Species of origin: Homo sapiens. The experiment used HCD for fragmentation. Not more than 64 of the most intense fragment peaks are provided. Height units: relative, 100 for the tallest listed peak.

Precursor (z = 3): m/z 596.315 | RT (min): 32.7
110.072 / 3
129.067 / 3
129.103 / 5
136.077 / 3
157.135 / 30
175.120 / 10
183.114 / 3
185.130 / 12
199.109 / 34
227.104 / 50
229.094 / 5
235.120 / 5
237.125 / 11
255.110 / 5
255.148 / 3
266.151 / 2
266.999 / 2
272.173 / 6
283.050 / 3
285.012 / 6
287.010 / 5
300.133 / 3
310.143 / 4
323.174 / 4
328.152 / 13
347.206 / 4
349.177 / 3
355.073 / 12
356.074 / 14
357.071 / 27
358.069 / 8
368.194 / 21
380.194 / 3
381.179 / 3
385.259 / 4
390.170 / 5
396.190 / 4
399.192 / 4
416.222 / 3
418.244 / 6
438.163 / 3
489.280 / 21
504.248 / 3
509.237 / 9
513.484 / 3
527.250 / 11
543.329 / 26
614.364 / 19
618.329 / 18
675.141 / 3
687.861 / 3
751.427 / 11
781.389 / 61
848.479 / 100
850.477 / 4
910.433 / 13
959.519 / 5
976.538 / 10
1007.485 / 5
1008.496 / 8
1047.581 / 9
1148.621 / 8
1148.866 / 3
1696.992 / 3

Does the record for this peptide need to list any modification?
No modifications to list.

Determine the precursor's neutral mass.
It is 1785.923 Da, since (m/z − 1.00728) × 3 gives that value.

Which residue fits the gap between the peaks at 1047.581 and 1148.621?
The two peaks differ by 101.040; this matches threonine (T), residue mass 101.048.

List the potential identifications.
LAGGNPETAQPHAGTLPR (99%)

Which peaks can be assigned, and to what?
110.072: immonium H, 157.135: a2, 175.120: y1, 185.130: b2, 229.094: int GGN, 255.148: y2-17, 272.173: y2, 300.133: int AGGN, 310.143: int PET-18, 328.152: int PET, 385.259: y3, 396.190: b5-17, 399.192: int PETA, 527.250: int PETAQ, 543.329: y5, 614.364: y6, 687.861: y13^2+, 751.427: y7, 848.479: y8, 959.519: y9-17, 976.538: y9, 1047.581: y10, 1148.621: y11

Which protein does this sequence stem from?
Rho GTPase-activating protein 17 (ARHGAP17, Q68EM7), residues 779 to 796.

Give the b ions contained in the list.
b2.

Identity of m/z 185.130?
The peak at m/z 185.130 is b2: the first 2 residues (LA), charge 1+.

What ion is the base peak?
The annotation at m/z 848.479 is y8, which stands for the last 8 residues (PHAGTLPR), charge 1+.